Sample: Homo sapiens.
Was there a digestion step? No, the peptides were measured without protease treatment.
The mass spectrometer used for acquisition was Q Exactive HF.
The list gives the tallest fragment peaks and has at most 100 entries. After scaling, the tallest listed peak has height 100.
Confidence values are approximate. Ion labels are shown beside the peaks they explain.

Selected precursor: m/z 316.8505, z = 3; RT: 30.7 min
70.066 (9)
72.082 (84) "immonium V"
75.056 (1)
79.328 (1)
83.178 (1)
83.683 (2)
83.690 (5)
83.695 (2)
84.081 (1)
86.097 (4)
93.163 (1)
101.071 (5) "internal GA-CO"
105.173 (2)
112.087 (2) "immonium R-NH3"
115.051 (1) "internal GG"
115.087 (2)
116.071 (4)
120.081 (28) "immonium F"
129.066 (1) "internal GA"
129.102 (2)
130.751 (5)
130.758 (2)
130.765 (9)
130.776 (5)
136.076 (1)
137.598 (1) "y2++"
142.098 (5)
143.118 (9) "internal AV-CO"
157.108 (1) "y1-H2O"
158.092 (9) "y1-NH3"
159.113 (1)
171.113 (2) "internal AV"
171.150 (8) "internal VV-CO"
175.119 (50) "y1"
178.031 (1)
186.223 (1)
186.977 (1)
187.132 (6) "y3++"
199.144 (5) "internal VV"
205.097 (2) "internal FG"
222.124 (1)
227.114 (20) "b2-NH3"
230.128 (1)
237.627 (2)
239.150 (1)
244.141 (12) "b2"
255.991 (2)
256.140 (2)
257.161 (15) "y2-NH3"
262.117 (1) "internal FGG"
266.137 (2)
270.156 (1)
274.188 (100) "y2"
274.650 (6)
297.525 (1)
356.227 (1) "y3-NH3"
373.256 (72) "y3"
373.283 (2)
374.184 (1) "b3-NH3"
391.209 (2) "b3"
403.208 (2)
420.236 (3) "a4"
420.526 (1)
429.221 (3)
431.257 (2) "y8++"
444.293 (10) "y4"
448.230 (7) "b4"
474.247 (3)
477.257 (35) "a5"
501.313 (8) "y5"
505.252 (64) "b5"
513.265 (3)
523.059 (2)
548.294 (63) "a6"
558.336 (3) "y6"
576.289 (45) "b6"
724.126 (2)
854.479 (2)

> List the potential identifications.
SRFGGAVVR
Conf.: near certain, 99%
Other candidates: none found

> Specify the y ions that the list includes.
y1, y2, y3, y4, y5, y6 and y8.

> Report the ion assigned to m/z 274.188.
m/z 274.188 is due to y2, that is, the last 2 residues (VR), charge 1+.